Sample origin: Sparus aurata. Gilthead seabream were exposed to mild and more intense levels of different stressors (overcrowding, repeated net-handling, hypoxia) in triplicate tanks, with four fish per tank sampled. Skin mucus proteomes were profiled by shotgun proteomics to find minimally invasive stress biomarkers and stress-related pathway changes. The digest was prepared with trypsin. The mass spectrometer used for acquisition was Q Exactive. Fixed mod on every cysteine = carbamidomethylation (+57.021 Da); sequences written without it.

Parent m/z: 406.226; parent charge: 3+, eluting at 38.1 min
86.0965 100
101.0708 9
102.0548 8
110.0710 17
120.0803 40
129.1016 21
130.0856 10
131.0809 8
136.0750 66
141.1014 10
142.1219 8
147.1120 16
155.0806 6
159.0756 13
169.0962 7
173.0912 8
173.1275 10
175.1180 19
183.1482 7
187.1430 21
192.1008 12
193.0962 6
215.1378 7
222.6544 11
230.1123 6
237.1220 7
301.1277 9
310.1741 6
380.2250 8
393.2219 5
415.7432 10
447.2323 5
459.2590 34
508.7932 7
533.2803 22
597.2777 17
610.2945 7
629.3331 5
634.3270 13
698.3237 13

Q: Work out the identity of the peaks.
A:
ion	m/z
y1+ +R	175.1180
y3++ +IR	222.6544
y6++ +ISD	380.2250
y7++ +A	415.7432
y8++ +S	459.2590
y9++ +V	508.7932
y5-NH3+	629.3331
a1+	102.0548
a2+	173.0912
immonium L/I	86.0965

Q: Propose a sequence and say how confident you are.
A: EAVSAISDIRR (99%)

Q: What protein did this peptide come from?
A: ADP-dependent glucokinase (ADPGK, A0A671WY91), residues 279 to 289.